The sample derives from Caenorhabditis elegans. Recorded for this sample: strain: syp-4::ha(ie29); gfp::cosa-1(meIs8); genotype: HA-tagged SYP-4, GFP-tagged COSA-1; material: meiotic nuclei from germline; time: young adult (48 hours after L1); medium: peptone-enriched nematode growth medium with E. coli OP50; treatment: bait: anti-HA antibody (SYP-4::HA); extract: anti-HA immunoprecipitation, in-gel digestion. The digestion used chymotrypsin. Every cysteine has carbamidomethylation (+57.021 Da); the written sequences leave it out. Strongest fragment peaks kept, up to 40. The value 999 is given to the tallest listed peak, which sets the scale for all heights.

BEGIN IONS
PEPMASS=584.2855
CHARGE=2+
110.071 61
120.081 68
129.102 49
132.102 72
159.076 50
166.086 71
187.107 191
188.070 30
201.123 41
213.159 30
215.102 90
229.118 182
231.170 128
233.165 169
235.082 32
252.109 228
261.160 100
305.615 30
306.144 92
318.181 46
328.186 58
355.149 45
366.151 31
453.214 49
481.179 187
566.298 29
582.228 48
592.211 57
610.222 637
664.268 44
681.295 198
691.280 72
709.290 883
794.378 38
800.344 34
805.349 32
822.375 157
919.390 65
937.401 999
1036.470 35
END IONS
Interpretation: HNGGDEVLDVL (prob. 99%)
PTMs: none
Monoisotopic mass: 1166.5568 Da
Mass error: -0.3 ppm
Bonds covered: 8 of 10
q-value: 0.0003
Source protein: WD_REPEATS_REGION domain-containing protein (CELE_Y111B2A.12, E0R7L2)
Residues: 383-393
Observed mass: 1166.556 Da
Order not fixed by the main ion series: H1-N2
Assigned peaks: 132.102 y1, 231.170 y2, 252.109 b2, 366.151 b4, 481.179 b5, 610.222 b6, 305.615 b6 2+, 709.290 b7, 355.149 b7 2+, 822.375 b8, 937.401 b9, 1036.470 b10, 213.159 y2-H2O, 328.186 y3-H2O, 235.082 b2-NH3, 592.211 b6-H2O, 691.280 b7-H2O, 805.349 b8-NH3, 919.390 b9-H2O, 582.228 a6, 681.295 a7, 794.378 a8, 187.107 int. DV-CO, 201.123 int. EV-CO, 215.102 int. DV, 229.118 int. EV, 110.071 imm H